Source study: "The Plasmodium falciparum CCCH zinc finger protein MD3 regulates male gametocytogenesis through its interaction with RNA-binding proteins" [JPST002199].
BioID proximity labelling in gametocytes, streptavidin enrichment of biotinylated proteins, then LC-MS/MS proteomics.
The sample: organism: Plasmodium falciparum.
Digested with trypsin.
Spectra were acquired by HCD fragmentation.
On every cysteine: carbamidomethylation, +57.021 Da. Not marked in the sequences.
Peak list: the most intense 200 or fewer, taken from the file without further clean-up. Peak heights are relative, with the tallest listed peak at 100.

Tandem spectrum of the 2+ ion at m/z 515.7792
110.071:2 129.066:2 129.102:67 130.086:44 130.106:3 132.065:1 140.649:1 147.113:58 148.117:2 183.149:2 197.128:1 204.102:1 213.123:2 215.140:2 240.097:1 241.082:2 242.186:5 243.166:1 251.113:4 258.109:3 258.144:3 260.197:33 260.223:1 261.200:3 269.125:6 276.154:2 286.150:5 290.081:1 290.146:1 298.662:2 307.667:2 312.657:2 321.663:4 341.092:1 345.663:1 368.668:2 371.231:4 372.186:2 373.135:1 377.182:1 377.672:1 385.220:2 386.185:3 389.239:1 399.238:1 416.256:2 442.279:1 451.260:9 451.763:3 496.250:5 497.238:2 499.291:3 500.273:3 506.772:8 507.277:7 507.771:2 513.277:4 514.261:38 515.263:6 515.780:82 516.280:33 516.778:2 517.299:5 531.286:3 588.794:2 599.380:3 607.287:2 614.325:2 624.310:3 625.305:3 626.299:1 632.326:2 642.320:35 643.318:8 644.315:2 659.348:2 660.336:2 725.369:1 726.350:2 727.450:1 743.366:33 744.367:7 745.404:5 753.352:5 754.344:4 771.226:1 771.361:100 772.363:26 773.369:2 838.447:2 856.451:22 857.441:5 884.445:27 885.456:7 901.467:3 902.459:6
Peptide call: ERLDQELK
Certainty: 0.99
Competing matches: none
PTMs: none
Elemental formula: C43H75N13O16
Monoisotopic mass: 1029.5455 Da
Share of listed intensity explained: 83%
Backbone bonds with an ion: 6 of 7
Matched peaks: 129.102: y1-H2O, 130.086: y1-NH3, 130.106: y1-H2O M+1, 147.113: y1, 148.117: y1 M+1, 240.097: QE-H2O internal, 242.186: y2-H2O, 258.109: QE internal, 260.197: y2, 261.200: y2 M+1, 269.125: b2-NH3, 286.150: b2, 312.657: b5-H2O^2, 321.663: b5^2, 371.231: y3-H2O, 373.135: DQE internal, 377.182: b6-H2O^2, 377.672: b6-NH3^2, 385.220: RLD internal, 386.185: b6^2, 389.239: y3, 399.238: b3, 451.260: y7^2, 451.763: y7^2 M+1, 496.250: b4-H2O, 497.238: b4-NH3, 499.291: y4-H2O, 500.273: y4-NH3, 506.772: precursor-H2O^2, 507.277: precursor-H2O^2 M+1, 513.277: RLDQ internal, 515.780: precursor^2, 516.280: precursor^2 M+1, 516.778: precursor^2 M+2, 614.325: a5, 624.310: b5-H2O, 632.326: y5, 642.320: b5, 643.318: b5 M+1, 743.366: a6, 744.367: a6 M+1, 745.404: y6, 753.352: b6-H2O, 771.361: b6, 772.363: b6 M+1, 773.369: b6 M+2, 856.451: a7, 884.445: b7, 885.456: b7 M+1